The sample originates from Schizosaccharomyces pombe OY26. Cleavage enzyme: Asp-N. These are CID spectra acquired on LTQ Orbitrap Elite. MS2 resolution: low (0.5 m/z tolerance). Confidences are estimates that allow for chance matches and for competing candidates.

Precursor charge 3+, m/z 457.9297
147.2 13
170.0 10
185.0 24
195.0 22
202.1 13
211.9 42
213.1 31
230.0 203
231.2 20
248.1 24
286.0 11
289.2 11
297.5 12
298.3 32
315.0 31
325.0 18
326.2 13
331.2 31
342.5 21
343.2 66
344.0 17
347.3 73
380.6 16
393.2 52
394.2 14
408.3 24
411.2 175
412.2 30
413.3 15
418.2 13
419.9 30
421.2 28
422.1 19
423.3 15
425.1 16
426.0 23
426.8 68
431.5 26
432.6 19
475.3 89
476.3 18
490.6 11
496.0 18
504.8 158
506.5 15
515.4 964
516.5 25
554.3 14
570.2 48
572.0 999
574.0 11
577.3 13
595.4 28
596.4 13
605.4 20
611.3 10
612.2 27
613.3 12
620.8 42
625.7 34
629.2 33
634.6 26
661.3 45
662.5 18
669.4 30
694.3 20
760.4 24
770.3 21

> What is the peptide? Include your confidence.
{"DNLIRVWQVTK": "very strong"}

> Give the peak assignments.
230.0  b2
248.1  y2
331.2  y5^2
343.2  b3
475.3  y4
476.3  y4 isotope
515.4  y8^2
572.0  y9^2
661.3  y5
662.5  y5 isotope
760.4  y6

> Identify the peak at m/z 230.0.
The signal at m/z 230.0 corresponds to b2, namely the first 2 residues (DN), charge 1+.

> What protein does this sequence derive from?
Small ribosomal subunit protein RACK1 (cpc2, Q10281), residues 304 to 314.